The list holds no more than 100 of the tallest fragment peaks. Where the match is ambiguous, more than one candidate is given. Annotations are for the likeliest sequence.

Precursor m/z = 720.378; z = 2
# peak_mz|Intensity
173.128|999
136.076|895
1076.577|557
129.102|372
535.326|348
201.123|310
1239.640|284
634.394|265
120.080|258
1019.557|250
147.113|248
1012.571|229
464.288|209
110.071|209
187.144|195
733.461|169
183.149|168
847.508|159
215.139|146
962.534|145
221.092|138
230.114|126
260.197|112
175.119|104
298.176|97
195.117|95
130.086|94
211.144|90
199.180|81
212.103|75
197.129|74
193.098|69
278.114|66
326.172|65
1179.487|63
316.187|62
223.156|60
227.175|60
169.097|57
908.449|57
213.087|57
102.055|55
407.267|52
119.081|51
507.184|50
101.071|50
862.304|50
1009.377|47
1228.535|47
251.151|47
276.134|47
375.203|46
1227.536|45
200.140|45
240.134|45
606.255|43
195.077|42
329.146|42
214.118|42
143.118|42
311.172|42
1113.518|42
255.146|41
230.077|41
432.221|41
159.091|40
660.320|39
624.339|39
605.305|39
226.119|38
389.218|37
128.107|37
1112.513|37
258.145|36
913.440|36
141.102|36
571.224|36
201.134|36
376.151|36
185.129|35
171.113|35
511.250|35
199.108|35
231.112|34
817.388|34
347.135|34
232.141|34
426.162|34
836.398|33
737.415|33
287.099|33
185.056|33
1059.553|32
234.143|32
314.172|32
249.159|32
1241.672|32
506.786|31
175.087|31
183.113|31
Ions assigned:
y1: 147.113
y2: 260.197
y3: 407.267
y4: 464.288
y5: 535.326
y6: 634.394
y7: 733.461
y8: 847.508
y9: 962.534
y10: 1019.557
y11: 1076.577
y12: 1239.640
b2: 201.123
y1-H2O: 129.102
y1-NH3: 130.086
y11-NH3: 1059.553
b2-H2O: 183.113
a2: 173.128
int VA-CO: 143.118
int VA: 171.113
int YG-CO: 193.098
int NV: 214.118
int YG: 221.092
int N(deam)N: 230.077
int AGF: 276.134
int YGG: 278.114
int GN(deam)N: 287.099
int N(deam)NV: 329.146
int VAGF: 375.203
int AGFI: 389.218
immonium F: 120.080
immonium Y: 136.076
Candidates, best first:
  SIYGGN(deam)NVVAGFIK, high, 95%
Elemental formula: C66H102N16O20; Intensity explained: 62%; Bonds covered: 12 of 13

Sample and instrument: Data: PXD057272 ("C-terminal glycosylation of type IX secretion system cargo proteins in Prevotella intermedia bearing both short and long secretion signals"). Organism(s): Prevotella intermedia ATCC 25611 = DSM 20706. The sample: strain: ATCC 25611; medium: brain-heart infusion and tryptic soy broth with hemin, vitamin K and cysteine; time: 24 h growth. For digestion, trypsin was used. The measurements were made on Orbitrap Fusion Lumos.